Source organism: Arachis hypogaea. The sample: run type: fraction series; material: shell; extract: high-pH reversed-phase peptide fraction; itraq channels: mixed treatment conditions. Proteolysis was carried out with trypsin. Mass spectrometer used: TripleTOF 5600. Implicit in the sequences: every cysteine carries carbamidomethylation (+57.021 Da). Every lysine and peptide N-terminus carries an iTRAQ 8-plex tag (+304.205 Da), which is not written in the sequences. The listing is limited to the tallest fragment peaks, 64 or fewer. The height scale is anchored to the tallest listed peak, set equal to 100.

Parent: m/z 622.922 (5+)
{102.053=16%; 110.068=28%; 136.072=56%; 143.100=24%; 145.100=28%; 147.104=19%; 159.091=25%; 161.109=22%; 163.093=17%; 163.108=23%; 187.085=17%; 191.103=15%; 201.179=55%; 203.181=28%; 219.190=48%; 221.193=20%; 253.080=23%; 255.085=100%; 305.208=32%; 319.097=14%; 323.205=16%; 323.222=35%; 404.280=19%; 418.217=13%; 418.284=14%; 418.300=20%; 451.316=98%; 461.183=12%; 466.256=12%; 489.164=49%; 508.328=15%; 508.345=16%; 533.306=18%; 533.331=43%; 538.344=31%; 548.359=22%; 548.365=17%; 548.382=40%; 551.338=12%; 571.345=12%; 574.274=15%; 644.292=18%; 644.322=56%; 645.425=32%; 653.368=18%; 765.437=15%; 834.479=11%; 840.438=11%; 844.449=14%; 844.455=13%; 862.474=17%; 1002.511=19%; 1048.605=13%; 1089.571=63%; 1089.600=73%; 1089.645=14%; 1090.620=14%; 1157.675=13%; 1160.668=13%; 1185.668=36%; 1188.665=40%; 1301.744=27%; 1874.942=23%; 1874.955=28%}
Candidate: LDYRPVHMNTLDDEVESFPPK, 90%
Modifications: only the fixed ones
Chemical formula: C125[13C]14H216N34[15N]2O42S
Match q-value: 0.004
Neutral mass: 3109.574 Da
Residues whose order the peaks leave open: Y3-V6, M8-D13, V15-F18
Fragment ions:
451.316	y1+
548.365	y2+
645.425	y3+
418.300	b1+
533.331	b2+
1048.605	b6+
1185.668	b7+
1874.942	b13+
1002.511	b14++
1089.645	y7-H2O+
1090.620	y7-NH3+
834.479	b4-H2O+
1157.675	a7+
110.068	imm(H)